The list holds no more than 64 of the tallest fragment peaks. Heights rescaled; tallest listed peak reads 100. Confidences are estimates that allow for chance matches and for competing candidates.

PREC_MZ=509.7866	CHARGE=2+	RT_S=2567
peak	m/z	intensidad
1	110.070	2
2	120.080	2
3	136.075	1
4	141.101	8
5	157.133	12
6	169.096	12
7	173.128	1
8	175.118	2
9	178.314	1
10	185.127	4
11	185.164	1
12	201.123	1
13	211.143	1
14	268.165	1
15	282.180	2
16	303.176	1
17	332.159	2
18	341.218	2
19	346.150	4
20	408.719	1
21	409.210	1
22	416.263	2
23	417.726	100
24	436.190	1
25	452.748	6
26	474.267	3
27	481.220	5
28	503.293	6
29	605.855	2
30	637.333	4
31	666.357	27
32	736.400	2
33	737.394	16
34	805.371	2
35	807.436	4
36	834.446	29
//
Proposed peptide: ALPAYSLQR - confident
PTMs: none
Share of listed intensity explained: 86%
Neutral mass: 1017.559 Da
Residues the ladder does not order: none
Explained peaks:
417.726	y7++
834.446	y7
666.357	y5
737.394	y6
157.133	a2
169.096	internal-PA
141.101	internal-PA-CO
503.293	y4
185.127	b2
474.267	y8++
175.118	y1
332.159	internal-PAY
282.180	b3
416.263	y3
408.719	y7-H2O++
201.123	internal-SL
173.128	internal-SL-CO
136.075	Y immonium
409.210	y7-NH3++
303.176	y2
211.143	internal-LP

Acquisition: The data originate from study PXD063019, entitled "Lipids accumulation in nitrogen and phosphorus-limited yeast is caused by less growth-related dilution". Species listed for the study: Yarrowia lipolytica and Rhodotorula toruloides. The sample: strain: IFO0880; material: cells; method: label-free data-dependent acquisition, Orbitrap Fusion Lumos. Digestion of the proteins employed trypsin. The experiment used HCD for fragmentation.